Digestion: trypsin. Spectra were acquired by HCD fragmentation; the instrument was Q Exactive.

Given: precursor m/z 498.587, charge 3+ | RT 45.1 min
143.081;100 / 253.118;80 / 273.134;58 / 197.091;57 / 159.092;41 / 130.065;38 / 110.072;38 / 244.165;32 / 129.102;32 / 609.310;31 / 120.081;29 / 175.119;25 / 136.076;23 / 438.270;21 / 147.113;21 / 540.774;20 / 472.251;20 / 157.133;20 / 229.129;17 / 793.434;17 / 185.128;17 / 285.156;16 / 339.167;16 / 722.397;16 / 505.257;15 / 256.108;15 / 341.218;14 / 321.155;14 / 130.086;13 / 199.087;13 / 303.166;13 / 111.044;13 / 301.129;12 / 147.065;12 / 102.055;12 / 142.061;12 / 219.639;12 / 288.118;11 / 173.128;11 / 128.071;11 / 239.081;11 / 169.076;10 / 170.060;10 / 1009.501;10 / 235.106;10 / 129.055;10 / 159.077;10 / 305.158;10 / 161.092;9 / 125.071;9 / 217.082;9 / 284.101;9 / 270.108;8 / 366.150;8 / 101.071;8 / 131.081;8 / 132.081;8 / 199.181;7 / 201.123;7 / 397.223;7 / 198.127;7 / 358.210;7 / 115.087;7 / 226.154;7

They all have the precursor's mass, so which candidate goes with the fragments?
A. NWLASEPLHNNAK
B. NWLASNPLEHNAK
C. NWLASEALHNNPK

Selected: C, NWLASEALHNNPK. Matched b and y ions: 7 for A, 5 for B and 13 for C.

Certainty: high
Peak annotations: 102.055 = imm(E) | 110.072 = imm(H) | 129.102 = y1-H2O | 130.086 = y1-NH3 | 147.113 = y1 | 159.092 = imm(W) | 226.154 = y2-H2O | 244.165 = y2 | 270.108 = int. ASE-H2O | 273.134 = a2 | 284.101 = b2-NH3 | 288.118 = int. ASE | 301.129 = b2 | 305.158 = y5^2 | 358.210 = y3 | 366.150 = int. HNN | 397.223 = y7^2 | 472.251 = y4 | 505.257 = y9^2 | 540.774 = y10^2 | 609.310 = y5 | 722.397 = y6 | 793.434 = y7 | 1009.501 = y9